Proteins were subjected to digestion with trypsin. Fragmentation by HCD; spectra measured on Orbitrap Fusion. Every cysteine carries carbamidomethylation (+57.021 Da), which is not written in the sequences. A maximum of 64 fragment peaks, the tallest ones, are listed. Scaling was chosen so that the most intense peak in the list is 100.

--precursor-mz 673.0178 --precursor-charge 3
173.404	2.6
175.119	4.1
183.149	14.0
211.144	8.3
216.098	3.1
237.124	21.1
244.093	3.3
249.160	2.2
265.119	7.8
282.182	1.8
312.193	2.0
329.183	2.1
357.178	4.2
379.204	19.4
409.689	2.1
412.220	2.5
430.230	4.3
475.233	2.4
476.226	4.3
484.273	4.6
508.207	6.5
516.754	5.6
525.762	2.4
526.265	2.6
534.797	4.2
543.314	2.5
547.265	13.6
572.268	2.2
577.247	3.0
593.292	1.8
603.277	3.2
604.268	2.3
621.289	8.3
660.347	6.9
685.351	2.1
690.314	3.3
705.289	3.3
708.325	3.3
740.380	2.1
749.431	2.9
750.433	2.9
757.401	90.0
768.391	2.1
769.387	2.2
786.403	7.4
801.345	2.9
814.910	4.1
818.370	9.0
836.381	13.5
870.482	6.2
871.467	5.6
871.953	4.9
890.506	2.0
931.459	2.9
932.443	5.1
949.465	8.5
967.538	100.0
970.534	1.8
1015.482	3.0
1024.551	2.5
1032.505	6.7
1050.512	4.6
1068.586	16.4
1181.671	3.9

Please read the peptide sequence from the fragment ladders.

Precursor record: m/z 673.0178 | charge 3+ | neutral mass 2016.032 Da.

y series (read from the C-terminus; start 19.018, water plus a proton):
y1 175.119: +156.101 = R
y3 476.226: +301.107 = maybe D + W; order not shown
y4 547.265: +71.039 = A
y5 660.347: +113.082 = L/I
y6 757.401: +97.054 = P
y7 870.482: +113.081 = L/I
y8 967.538: +97.056 = P
y9 1068.586: +101.048 = T
y10 1181.671: +113.085 = L/I
Subtract the last y ion from the whole peptide (MH+): 835.37 = a gap, not read here

b series, read from the N-terminus, starting from a proton (1.007):
b2 265.119: +264.112 = maybe T + Y; order not shown
b4 508.207: +243.088 = maybe D + Q, or E + N, or G + W; order not shown
b5 621.289: +113.082 = L/I
b6 708.325: +87.036 = S
b7 836.381: +128.056 = Q
b8 949.465: +113.084 = L/I
b9 1050.512: +101.047 = T

Together the steps give <264.112><243.088>LSQLTPLPLA<301.107>R, with each open stretch written as its mass. L is written for L/I.

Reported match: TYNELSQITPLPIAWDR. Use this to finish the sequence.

- TY: calculated 264.111, observed 264.112
- NE: calculated 243.086, observed 243.088
- WD: calculated 301.106, observed 301.107
Peptide mass: 2016.032 Da (calculated).

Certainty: 99%
Interpreted peaks:
y1 175.119
internal-PL-CO 183.149
internal-PL 211.144
internal-SQ 216.098
a2 237.124
internal-NE 244.093
b2 265.119
internal-PIA 282.182
internal-ITP 312.193
internal-LSQ 329.183
internal-NEL 357.178
y6(2+) 379.204
internal-SQIT 430.230
y3 476.226
y8(2+) 484.273
b4 508.207
y9(2+) 534.797
y4 547.265
a5 593.292
b5-H2O 603.277
b5-NH3 604.268
b5 621.289
y5 660.347
b6-H2O 690.314
b6 708.325
y6-NH3 740.380
y6 757.401
b7-H2O 818.370
b7 836.381
y7 870.482
b8-H2O 931.459
b8-NH3 932.443
b8 949.465
y8 967.538
b9-H2O 1032.505
b9 1050.512
y9 1068.586
y10 1181.671